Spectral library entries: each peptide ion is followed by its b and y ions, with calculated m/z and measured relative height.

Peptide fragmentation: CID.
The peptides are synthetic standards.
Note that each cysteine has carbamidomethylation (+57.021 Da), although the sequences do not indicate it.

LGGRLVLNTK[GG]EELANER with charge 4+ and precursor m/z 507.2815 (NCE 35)
171.113  2 b2+, 175.119  2 y1+, 228.134  1 b3+, 245.124  4 y4++, 298.698  6 b6++, 301.666  3 y5++,
304.162  2 y2+, 355.240  8 b7++, 384.235  2 b4+, 389.572  3 b10+++, 412.261  4 b8++, 418.204  22 y3+,
430.709  2 y7++, 432.586  3 b11+++, 439.885  4 y10+++, 462.785  4 b9++, 475.600  7 b12+++, 477.579  3 y11+++,
489.242  41 y4+, 497.319  2 b5+, 513.295  1 b13+++, 536.974  8 b14+++, 551.778  9 y8++, 574.988  3 b15+++,
583.854  3 b10++, 596.388  17 b6+, 600.331  4 y14+++, 602.326  36 y5+, 618.002  2 b16+++, 619.338  25 y15+++,
638.345  100 y16+++, 648.375  4 b11++, 659.323  20 y10++, 709.472  6 b7+, 712.896  10 b12++, 715.865  9 y11++,
731.368  4 y6+, 769.438  10 b13++, 823.515  2 b8+, 860.411  3 y7+

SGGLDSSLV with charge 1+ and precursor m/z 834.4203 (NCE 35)
315.166  2 b4+, 405.234  1 y4+, 430.193  16 b5+, 517.225  11 b6+, 520.261  2 y5+, 604.257  22 b7+,
633.345  1 y6+, 690.367  2 y7+, 717.341  100 b8+

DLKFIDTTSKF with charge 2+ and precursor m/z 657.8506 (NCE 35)
229.118  2 b2+, 294.181  8 y2+, 357.213  6 b3+, 381.213  6 y3+, 417.224  2 b7++, 482.261  5 y4+,
504.282  30 b4+, 511.264  2 b9++, 543.795  67 y9++, 575.311  14 b10++, 583.309  46 y5+, 600.337  100 y10++,
617.366  32 b5+, 698.336  28 y6+, 732.393  34 b6+, 811.420  37 y7+, 833.440  4 b7+, 934.488  8 b8+,
958.488  76 y8+, 1021.520  16 b9+, 1086.583  7 y9+, 1149.615  6 b10+

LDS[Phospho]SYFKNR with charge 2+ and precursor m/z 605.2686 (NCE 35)
175.119  2 y1+, 229.118  17 b2+, 282.666  2 y4++, 289.162  40 y2+, 364.198  4 y5++, 396.117  24 b3+,
407.714  51 y6++, 417.257  37 y3+, 483.149  2 b4+, 491.213  100 y7++, 518.213  3 b8++, 548.727  23 y8++,
564.325  43 y4+, 646.212  2 b5+, 727.389  23 y5+, 793.280  3 b6+, 814.421  80 y6+, 921.375  5 b7+,
981.419  6 y7+, 1035.418  3 b8+

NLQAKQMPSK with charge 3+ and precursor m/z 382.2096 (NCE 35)
147.113  2 y1+, 166.102  3 y3++, 231.623  3 y4++, 234.145  4 y2+, 278.166  32 b5++, 295.652  7 y5++,
331.198  100 y3+, 342.195  30 b6++, 356.193  2 b3+, 359.699  4 y6++, 395.218  3 y7++, 407.716  37 b7++,
427.230  1 b4+, 462.238  38 y4+, 499.758  5 b9++, 515.789  29 y9++, 555.325  6 b5+, 590.297  18 y5+,
683.383  6 b6+, 814.424  1 b7+

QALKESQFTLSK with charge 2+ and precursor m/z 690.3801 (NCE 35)
313.187  17 b3+, 470.243  17 y8++, 534.290  33 y9++, 590.832  67 y10++, 626.351  33 y11++, 657.357  33 b6+,
810.436  33 y7+, 939.478  100 y8+, 1067.573  33 y9+, 1180.657  67 y10+, 1251.694  17 y11+

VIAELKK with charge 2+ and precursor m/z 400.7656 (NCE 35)
147.113  3 y1+, 213.160  20 b2+, 275.208  1 y2+, 284.197  2 b3+, 294.689  2 y5++, 351.231  8 y6++,
388.292  5 y3+, 413.239  2 b4+, 517.334  6 y4+, 526.324  4 b5+, 588.372  100 y5+, 654.419  2 b6+,
701.456  7 y6+

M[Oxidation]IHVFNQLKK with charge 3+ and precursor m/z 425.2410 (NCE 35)
147.113  6 y1+, 199.596  1 b3++, 249.131  2 b4++, 261.127  4 b2+, 275.208  4 y2+, 315.700  6 y5++,
322.665  2 b5++, 379.686  9 b6++, 388.292  14 y3+, 389.235  36 y6++, 398.186  100 b3+, 438.769  7 y7++,
443.716  6 b7++, 497.254  4 b4+, 500.258  5 b8++, 507.298  55 y8++, 516.350  6 y4+, 563.840  11 y9++,
630.393  7 y5+, 644.323  3 b5+, 758.365  2 b6+, 777.462  2 y6+, 886.424  2 b7+, 999.508  3 b8+

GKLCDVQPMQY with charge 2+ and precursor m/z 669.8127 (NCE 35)
310.140  23 y2+, 441.180  10 y3+, 459.238  7 b4+, 515.246  10 b9++, 538.233  40 y4+, 574.265  7 b5+,
579.276  100 b10++, 641.302  7 y10++, 765.360  10 y6+, 801.392  40 b7+, 880.387  17 y7+, 1029.486  23 b9+,
1157.544  7 b10+

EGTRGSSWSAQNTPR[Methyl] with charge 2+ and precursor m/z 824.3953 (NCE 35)
286.187  2 y2+, 387.235  2 y3+, 444.220  5 b4+, 474.712  2 b9++, 501.278  3 y4+, 574.260  1 b11++,
588.274  1 b6+, 602.789  2 y11++, 629.337  3 y5+, 631.281  2 b12++, 675.306  3 b7+, 680.839  4 y12++,
700.374  10 y6+, 730.332  1 b14++, 731.363  4 y13++, 759.874  100 y14++, 787.406  20 y7+, 861.385  4 b8+,
948.417  3 b9+, 973.485  12 y8+, 1019.454  7 b10+, 1060.517  6 y9+, 1147.549  13 y10+, 1204.571  18 y11+,
1261.556  6 b12+, 1362.603  13 b13+, 1459.656  3 b14+